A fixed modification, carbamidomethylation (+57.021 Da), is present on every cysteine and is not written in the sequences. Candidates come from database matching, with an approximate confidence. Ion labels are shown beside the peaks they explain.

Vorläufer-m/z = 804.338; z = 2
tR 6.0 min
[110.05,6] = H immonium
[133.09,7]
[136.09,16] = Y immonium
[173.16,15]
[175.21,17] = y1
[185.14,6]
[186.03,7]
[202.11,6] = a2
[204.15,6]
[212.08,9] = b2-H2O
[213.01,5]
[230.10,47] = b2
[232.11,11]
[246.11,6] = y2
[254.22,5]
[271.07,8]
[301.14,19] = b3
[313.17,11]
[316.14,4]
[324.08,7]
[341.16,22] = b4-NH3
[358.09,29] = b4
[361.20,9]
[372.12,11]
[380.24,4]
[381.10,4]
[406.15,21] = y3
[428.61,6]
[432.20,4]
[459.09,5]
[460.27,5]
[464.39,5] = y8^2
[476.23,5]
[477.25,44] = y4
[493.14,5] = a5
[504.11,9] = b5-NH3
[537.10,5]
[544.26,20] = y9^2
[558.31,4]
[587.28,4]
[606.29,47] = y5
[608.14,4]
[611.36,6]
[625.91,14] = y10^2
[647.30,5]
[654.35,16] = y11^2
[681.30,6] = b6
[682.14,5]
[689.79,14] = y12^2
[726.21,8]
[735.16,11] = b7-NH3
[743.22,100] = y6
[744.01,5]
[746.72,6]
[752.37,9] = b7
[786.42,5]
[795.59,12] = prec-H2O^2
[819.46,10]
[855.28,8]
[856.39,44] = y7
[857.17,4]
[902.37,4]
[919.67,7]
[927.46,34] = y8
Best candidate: DNAGYCALHEACAR, probability 99%
Mods: only the fixed ones | Elemental formula: C64H98N22O23S2 | Backbone bonds with an ion: 12 of 13 | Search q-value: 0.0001 | Stretches of unproven order: D1-N2

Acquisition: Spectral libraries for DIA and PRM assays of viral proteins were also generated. Digested with trypsin. Instrument used: Orbitrap Fusion Lumos. MS2 resolution: low (0.5 m/z tolerance).